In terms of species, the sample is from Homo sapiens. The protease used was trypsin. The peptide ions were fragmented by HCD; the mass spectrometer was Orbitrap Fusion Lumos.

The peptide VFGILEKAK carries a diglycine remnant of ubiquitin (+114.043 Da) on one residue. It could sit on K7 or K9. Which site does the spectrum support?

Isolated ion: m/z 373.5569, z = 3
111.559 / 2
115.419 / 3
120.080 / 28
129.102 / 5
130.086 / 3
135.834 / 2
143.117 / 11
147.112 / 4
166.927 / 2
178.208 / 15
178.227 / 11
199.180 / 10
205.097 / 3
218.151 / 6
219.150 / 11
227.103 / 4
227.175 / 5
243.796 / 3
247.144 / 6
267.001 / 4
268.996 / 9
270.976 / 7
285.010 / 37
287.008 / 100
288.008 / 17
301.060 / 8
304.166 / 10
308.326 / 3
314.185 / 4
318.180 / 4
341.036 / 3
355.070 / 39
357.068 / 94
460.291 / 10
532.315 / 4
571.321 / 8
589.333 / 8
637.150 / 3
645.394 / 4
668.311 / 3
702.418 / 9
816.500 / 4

The evidence from y1 at 147.112 and y2 at 218.151 fits K7 and not K9. The site is K7: VFGILEK(gg)AK.

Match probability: 99%
Labelled peaks: imm F 120.080, y1-H2O 129.102, y1-NH3 130.086, y1 147.112, y2 218.151, a2 219.150, b2 247.144, b3 304.166, y3 460.291, y4-H2O 571.321, y4 589.333, y5 702.418